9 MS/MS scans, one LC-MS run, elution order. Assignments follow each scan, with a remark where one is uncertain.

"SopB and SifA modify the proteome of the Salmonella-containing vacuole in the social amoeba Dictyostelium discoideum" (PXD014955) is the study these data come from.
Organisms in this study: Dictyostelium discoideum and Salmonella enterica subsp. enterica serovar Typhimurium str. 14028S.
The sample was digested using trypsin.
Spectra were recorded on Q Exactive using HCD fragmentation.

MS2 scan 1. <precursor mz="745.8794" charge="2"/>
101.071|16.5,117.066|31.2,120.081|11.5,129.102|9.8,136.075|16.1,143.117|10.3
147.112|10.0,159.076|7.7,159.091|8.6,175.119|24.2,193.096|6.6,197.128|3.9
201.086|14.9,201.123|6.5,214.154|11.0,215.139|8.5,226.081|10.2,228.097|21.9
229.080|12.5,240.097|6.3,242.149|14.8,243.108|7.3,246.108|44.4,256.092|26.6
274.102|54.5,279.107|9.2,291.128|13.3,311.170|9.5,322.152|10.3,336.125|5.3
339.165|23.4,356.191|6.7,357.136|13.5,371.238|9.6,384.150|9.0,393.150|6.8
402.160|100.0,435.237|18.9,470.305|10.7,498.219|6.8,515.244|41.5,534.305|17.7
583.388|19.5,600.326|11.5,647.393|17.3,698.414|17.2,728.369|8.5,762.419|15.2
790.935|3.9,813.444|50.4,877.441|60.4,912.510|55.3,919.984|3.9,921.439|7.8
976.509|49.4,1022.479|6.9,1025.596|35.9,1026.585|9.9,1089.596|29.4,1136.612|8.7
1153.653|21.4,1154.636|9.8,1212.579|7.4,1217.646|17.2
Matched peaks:
b3 402.160
y7 877.441
y8-CH4SO 912.510
b2 274.102
y7-CH4SO 813.444
y8 976.509
a2 246.108
b4 515.244
y9-CH4SO 1025.596
a1 117.066
y9 1089.596
b2-H2O 256.092
y1 175.119
y10-CH4SO 1153.653
y5-CH4SO 583.388
y3 435.237
y4 534.305
y5 647.393
y10 1217.646
y6-CH4SO 698.414
imm Q 101.071
y6 762.419
int QL 242.149
y10-H2O²⁺ 600.326
int QL-CO 214.154
y4-CH4SO 470.305
y2 322.152
y3-CH4SO 371.238
b3-H2O 384.150
b4-NH3 498.219
Sequence: (cam)-SEQLVDDIVIM(ox)R, probability 45%; alternatively SE(cam)QLVDDIVIM(ox)R, probability 25%
Localization is not certain.

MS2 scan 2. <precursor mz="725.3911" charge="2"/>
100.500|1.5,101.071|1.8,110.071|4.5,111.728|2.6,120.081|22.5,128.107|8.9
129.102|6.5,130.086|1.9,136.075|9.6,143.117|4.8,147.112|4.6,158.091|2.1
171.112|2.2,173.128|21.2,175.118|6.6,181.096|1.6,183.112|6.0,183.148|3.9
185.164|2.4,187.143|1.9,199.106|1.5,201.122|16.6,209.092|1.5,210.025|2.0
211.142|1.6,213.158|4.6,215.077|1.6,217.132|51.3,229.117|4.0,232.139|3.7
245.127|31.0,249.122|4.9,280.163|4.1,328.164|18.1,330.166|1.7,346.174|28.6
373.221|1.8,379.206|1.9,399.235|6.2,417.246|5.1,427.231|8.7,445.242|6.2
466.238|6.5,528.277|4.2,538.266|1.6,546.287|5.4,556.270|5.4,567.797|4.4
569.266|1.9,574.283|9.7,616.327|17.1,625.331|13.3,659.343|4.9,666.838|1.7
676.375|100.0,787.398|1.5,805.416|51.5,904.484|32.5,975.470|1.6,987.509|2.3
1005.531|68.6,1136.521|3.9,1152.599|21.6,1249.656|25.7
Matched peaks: nothing assigned
Sequence: no reliable match

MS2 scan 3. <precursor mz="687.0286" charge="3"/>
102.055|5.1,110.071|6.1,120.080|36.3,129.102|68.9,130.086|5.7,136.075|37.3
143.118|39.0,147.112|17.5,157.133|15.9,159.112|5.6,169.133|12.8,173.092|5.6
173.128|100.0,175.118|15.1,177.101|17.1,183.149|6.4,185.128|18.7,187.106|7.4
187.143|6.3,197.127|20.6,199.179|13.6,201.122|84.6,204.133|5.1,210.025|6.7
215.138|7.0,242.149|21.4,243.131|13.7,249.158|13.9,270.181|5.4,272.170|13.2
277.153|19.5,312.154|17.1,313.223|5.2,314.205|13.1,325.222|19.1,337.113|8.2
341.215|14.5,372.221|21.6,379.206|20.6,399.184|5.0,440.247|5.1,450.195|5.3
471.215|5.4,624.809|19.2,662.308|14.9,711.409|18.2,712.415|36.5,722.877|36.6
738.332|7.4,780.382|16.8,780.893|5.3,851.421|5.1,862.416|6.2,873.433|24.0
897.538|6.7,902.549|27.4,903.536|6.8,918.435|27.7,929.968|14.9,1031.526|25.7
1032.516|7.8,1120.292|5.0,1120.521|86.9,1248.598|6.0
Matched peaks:
a2 173.128
y10 1120.521
b2 201.122
y13²⁺ 722.877
imm F 120.080
y16²⁺ 873.433
int PV 197.127
y3 379.206
y11²⁺ 624.809
int PVK 325.222
int VDP 312.154
y14²⁺ 780.382
y1 175.118
y17²⁺ 929.968
b3 314.205
int PV-CO 169.133
int SV 187.106
y6 738.332
int IT 215.138
int IT-CO 187.143
y11 1248.598
int SV-CO 159.112
y7 851.421
int DPVK 440.247
int SVDP 399.184
Sequence: SLLSVDPVKPGDITE(me)DGFR, probability 85%
Formula: C91H147N23O31 | Calculated mass: 2058.0633 Da | Precursor error: +0.3 ppm | Matched intensity: 50% | From protein: Malate synthase (masA, Q8T2K9) | Protein positions: 403-421

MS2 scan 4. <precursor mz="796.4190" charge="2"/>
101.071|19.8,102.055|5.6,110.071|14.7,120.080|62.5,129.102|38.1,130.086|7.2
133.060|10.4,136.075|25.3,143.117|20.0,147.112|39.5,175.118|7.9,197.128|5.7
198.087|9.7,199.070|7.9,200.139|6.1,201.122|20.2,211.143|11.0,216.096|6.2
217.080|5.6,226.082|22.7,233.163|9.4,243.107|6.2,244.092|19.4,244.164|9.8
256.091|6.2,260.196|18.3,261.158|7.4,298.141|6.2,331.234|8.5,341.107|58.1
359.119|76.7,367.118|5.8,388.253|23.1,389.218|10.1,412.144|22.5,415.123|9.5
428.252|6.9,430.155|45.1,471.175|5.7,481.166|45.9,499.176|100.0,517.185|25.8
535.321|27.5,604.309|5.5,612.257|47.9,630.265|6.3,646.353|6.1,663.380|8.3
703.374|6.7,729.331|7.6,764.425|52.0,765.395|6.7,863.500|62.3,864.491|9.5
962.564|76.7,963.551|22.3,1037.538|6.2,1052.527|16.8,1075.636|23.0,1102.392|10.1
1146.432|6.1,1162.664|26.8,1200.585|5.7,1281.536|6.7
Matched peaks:
b5-H2O 499.176
b3 359.119
y9 962.564
imm F 120.080
y8 863.500
b3-H2O 341.107
y7 764.425
b6-H2O 612.257
b4 430.155
y1 147.112
y1-H2O 129.102
y5 535.321
y11 1162.664
b5 517.185
y4 388.253
y10 1075.636
b2-H2O 226.082
b4-H2O 412.144
int SI 201.122
imm Q 101.071
b2 244.092
y2 260.196
int FGAI 389.218
y3 331.234
y6 663.380
int TD-H2O 199.070
b7 729.331
y1-NH3 130.086
int VVTQ 428.252
b6 630.265
a2 216.096
y6-NH3 646.353
int TD 217.080
Sequence: (fo)-NTDASIVVTQFGAIK, probability 90%
Formula: C70H114N18O24 | Calculated mass: 1590.8253 Da | Precursor error: -1.2 ppm | Matched intensity: 75%

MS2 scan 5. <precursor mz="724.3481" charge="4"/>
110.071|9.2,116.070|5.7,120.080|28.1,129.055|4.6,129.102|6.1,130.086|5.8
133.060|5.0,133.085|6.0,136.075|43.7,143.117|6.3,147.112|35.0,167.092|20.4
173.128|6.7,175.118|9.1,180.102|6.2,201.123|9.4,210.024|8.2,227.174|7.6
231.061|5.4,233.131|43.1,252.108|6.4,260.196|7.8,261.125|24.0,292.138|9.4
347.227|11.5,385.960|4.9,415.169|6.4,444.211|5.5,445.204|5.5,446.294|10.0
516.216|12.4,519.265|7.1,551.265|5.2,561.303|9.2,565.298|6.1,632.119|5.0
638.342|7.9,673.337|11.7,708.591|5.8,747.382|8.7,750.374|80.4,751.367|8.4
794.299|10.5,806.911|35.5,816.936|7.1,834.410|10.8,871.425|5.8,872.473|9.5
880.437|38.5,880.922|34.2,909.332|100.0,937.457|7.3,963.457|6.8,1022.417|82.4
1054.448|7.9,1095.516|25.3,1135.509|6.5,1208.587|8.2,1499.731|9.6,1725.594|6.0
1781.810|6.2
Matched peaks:
b7 909.332
b8 1022.417
y14²⁺ 750.374
imm Y 136.075
int IM(ox)-CO 233.131
y16²⁺ 880.437
y15²⁺ 806.911
y1 147.112
imm F 120.080
y10 1095.516
int IM(ox) 261.125
a1 167.092
b4 516.216
y12²⁺ 673.337
y3 347.227
y8 834.410
b6 794.299
y4 446.294
y14 1499.731
int SL 201.123
int PGH 292.138
imm H 110.071
y7 747.382
y2 260.196
int LI 227.174
int PGHIN 519.265
int SL-CO 173.128
b9 1135.509
b2 252.108
b3 415.169
b15-H2O 1781.810
y1-H2O 129.102
y16-H2O²⁺ 871.425
y1-NH3 130.086
int DD 231.061
Sequence: (cam)-HGYTYDDLIM(ox)LPGHINFSADDVSLK, probability 55%; alternatively H(cam)GYTYDDLIM(ox)LPGHINFSADDVSLK, probability 20%
Localization is not certain.

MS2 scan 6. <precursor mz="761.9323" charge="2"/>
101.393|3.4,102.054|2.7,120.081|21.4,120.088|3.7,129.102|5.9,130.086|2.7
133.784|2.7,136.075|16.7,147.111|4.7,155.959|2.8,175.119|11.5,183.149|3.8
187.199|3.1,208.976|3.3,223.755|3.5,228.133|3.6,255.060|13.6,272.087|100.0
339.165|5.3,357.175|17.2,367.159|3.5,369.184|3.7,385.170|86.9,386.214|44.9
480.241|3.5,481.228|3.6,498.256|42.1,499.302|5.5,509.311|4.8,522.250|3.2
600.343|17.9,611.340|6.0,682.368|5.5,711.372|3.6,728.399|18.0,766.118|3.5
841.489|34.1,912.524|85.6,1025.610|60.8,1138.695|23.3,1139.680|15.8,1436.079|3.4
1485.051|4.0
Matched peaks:
b2 272.087
b3 385.170
y8 912.524
y9 1025.610
y3 386.214
b4 498.256
y7 841.489
y10 1138.695
y6 728.399
y5 600.343
a3 357.175
b2-NH3 255.060
y1 175.119
b5 611.340
y4 499.302
b6 682.368
y3-NH3 369.184
b4-NH3 481.228
y6-NH3 711.372
int NL 228.133
b3-H2O 367.159
b4-H2O 480.241
Sequence: (ac)-DNLLIALQTLPNR, probability 70%

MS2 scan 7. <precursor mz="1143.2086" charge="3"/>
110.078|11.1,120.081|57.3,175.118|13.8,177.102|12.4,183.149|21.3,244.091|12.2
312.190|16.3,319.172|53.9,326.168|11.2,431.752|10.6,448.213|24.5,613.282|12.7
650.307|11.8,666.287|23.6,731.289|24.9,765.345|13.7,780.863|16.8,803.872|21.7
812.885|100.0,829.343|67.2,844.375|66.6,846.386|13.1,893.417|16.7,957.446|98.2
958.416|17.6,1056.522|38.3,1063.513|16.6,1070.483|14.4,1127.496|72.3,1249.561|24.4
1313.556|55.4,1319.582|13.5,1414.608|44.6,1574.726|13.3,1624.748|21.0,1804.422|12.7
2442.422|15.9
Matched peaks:
y15²⁺ 812.885
b8 957.446
y10 1127.496
y7 829.343
b7 844.375
imm F 120.081
y12 1313.556
y3 319.172
y13 1414.608
b9 1056.522
b6 731.289
y4 448.213
y12-CH4SO 1249.561
y6 666.287
y15-H2O²⁺ 803.872
y15 1624.748
y10-CH4SO 1063.513
int PLT 312.190
y9 1070.483
y1 175.118
y7-CH4SO 765.345
b15 1574.726
int GDA 244.091
b12²⁺ 650.307
int IDP 326.168
Sequence: SYDDHLLIVGDAAGFIDPLTGEGIQYAM(ox)EGSR via the M+1 peak, probability 90%
Formula: C150H228N38O52S | Calculated mass: 3425.6086 Da | Matched intensity: 84% | From protein: Conditioned medium factor receptor 1 (cmfB, Q9U641) | Protein positions: 364-395

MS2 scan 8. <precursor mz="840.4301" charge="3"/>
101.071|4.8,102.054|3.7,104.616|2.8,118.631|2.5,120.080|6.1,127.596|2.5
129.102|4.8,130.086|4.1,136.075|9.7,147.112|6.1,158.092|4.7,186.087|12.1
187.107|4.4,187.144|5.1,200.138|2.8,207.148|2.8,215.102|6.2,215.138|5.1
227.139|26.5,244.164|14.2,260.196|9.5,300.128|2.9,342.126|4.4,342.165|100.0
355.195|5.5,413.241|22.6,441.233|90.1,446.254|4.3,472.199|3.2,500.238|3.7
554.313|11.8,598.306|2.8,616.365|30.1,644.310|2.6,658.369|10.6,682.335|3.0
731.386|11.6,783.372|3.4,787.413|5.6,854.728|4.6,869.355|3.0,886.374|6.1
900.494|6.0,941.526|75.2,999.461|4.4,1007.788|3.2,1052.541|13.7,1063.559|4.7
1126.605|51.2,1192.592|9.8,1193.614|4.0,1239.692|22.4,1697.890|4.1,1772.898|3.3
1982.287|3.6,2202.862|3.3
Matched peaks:
int ITEP 441.233
y2-NH3 227.139
y2 244.164
b2 186.087
y6 658.369
y10 1192.592
imm Y 136.075
y1 147.112
b8 886.374
y8 900.494
y7 787.413
y3-H2O 355.195
y1-H2O 129.102
imm Q 101.071
y9 1063.559
a2 158.092
b9 999.461
y3²⁺ 187.107
y1-NH3 130.086
y21-H2O²⁺ 1193.614
b5 500.238
imm E 102.054
b8-NH3 869.355
b3 300.128
Sequence: NANLSEEQIITIEYLEAITEPK via the M+1 peak, probability 85%; alternatively NANLSEEQ(deam)IITIEYLEAITEPK, probability 5%
The 1 Da shift has two readings: isotope or deamidation.
Formula: C111H180N26O40 | Calculated mass: 2517.2850 Da | Matched intensity: 37% | From protein: Ribosome biogenesis protein WDR12 homolog (wdr12, Q54W52) | Protein positions: 84-105

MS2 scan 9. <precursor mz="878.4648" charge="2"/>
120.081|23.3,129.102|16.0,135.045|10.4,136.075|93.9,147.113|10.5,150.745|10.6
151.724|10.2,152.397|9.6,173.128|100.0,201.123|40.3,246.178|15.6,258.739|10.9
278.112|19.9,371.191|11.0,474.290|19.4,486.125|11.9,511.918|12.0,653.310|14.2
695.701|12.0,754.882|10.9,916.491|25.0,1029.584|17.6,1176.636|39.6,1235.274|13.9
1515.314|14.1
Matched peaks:
a2 173.128
imm Y 136.075
b2 201.123
y10 1176.636
y8 916.491
imm F 120.081
int YN 278.112
y4 474.290
y9 1029.584
y1-H2O 129.102
y2 246.178
y1 147.113
Sequence: SIYNTFIDDLVEVVK via the M+1 peak, probability 99%
Formula: C81H127N17O26 | Calculated mass: 1753.9138 Da | Matched intensity: 74% | From protein: Aldehyde dehydrogenase (DDB_G0276305, Q551V0) | Protein positions: 336-350